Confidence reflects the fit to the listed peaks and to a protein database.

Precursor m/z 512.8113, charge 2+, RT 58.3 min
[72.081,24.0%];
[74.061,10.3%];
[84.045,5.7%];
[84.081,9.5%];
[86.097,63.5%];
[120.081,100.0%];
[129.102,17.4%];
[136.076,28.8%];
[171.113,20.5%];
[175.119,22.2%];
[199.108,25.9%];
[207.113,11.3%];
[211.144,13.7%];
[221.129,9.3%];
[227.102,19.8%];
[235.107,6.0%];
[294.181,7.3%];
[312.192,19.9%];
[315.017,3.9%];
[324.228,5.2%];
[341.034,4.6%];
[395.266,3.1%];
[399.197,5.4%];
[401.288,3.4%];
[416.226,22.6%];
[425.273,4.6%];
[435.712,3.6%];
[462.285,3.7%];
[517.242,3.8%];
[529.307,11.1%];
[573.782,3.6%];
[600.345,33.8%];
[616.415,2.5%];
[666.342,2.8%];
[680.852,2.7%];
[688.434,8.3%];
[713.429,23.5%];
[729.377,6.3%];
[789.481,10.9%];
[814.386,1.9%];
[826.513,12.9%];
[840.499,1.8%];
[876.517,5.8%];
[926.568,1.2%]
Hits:
1. TPLLALPGSR - 99%
Modified residues: none | Formula: C46H81N13O13 | Calculated mass: 1023.6077 Da | Explained intensity: 52% | Cleavages seen: 7 of 9 | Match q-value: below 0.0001 | Taxon: Mus musculus | Residues whose order the peaks leave open: P7-S9
Assignments: 175.12 y1 | 416.23 y4 | 529.31 y5 | 600.35 y6 | 713.43 y7 | 826.51 y8 | 462.29 y9++ | 199.11 b2 | 312.19 b3 | 425.27 b4 | 399.20 y4-NH3 | 294.18 b3-H2O | 688.43 b7-H2O | 74.06 a1 | 171.11 a2 | 211.14 internal-PL | 324.23 internal-PLL | 395.27 internal-PLLA | 86.10 imm L/I

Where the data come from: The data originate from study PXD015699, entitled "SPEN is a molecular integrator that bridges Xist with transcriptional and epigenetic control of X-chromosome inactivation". The specimen is from Mus musculus. Proteins were proteolysed with trypsin. MS2 spectra: HCD, acquired on Q Exactive HF-X.